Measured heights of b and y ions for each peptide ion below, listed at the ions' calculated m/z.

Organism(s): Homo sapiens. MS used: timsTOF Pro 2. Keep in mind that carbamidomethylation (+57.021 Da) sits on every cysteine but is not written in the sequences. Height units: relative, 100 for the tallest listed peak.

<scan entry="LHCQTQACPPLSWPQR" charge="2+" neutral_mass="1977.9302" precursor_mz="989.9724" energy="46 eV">
<x>251.150 400.230 411.181 539.240 640.287 673.342 768.346 883.478 980.531 999.414 1140.562 1211.599</x>
<intensity>34 34 64 100 44 54 96 38 21 57 48 40</intensity>
<ion>"b2" "y3" "b3" "b4" "b5" "y5" "b6" "y7" "y8" "b8" "y9" "y10"</ion>
</scan>

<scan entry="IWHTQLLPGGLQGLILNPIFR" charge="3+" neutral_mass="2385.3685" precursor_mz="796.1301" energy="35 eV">
<x>322.187 390.214 437.230 495.282 532.324 552.303 585.853 608.846 646.367 666.336 670.906 672.875 701.385 747.943 757.928 759.451 779.420 804.485 814.470 871.012 872.535 892.504 985.619 1042.641 1046.578 1103.600 1170.699 1216.684 1344.742</x>
<intensity>62 47 35 87 68 44 27 49 48 24 41 33 34 74 59 100 29 58 48 73 54 39 42 42 30 27 38 19 11</intensity>
<ion>"y2" "b6(2+)" "b3" "b8(2+)" "y4" "b10(2+)" "y10(2+)" "b11(2+)" "y5" "b5" "y12(2+)" "b12(2+)" "b13(2+)" "y14(2+)" "b14(2+)" "y6" "b6" "y15(2+)" "b15(2+)" "b16(2+)" "y7" "b7" "y8" "y9" "b9" "b10" "y10" "b11" "b12"</ion>
</scan>

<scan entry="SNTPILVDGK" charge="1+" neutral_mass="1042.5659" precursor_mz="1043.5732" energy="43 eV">
<x>531.314 626.351 644.398 725.419 741.451 840.446</x>
<intensity>84 43 37 69 100 59</intensity>
<ion>"y5" "b6" "y6" "b7" "y7" "b8"</ion>
</scan>

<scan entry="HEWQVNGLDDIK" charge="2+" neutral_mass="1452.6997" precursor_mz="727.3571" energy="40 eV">
<x>267.109 375.224 453.188 490.251 581.247 603.335 660.356 774.399 794.358 851.379 873.468 964.464 1001.526 1187.605 1194.517 1307.601</x>
<intensity>83 71 57 73 55 44 30 58 45 34 43 75 79 100 38 33</intensity>
<ion>"b2" "y3" "b3" "y4" "b4" "y5" "y6" "y7" "b6" "b7" "y8" "b8" "y9" "y10" "b10" "b11"</ion>
</scan>

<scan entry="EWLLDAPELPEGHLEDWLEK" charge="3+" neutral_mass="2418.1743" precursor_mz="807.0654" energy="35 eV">
<x>316.129 429.213 575.319 628.301 657.324 676.828 744.362 797.891 846.417 881.936 939.449 995.991 1069.531</x>
<intensity>54 65 49 7 96 61 83 100 59 90 56 64 30</intensity>
<ion>"b2" "b3" "y4" "y10(2+)" "b5" "y11(2+)" "b13(2+)" "y13(2+)" "y14(2+)" "y15(2+)" "y16(2+)" "y17(2+)" "y8"</ion>
</scan>

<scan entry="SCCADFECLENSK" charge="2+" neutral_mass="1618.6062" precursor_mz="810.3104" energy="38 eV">
<x>248.070 408.101 477.230 479.138 590.314 594.165 750.345 870.276 879.388 1026.456 1030.306 1141.483 1212.520 1372.551</x>
<intensity>35 79 32 41 35 100 77 24 61 38 34 27 44 42</intensity>
<ion>"b2" "b3" "y4" "b4" "y5" "b5" "y6" "b7" "y7" "y8" "b8" "y9" "y10" "y11"</ion>
</scan>

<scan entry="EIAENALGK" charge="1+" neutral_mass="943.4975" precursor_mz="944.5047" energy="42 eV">
<x>317.218 388.255 628.294 702.378 741.378</x>
<intensity>46 71 97 100 57</intensity>
<ion>"y3" "y4" "b6" "y7" "b7"</ion>
</scan>

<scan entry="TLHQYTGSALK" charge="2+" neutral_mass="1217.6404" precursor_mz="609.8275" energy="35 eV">
<x>260.197 331.234 352.198 475.287 480.257 576.335 643.320 739.398 801.389 867.457 888.421 959.458 1004.516 1072.542</x>
<intensity>65 44 100 22 37 49 46 42 37 39 56 25 7 26</intensity>
<ion>"y2" "y3" "b3" "y5" "b4" "y6" "b5" "y7" "b7" "y8" "b8" "b9" "y9" "b10"</ion>
</scan>

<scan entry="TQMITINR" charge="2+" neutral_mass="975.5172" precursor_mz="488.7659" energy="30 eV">
<x>361.154 402.246 474.238 503.294 616.378 747.418 875.477</x>
<intensity>21 47 3 100 63 37 21</intensity>
<ion>"b3" "y3" "b4" "y4" "y5" "y6" "y7"</ion>
</scan>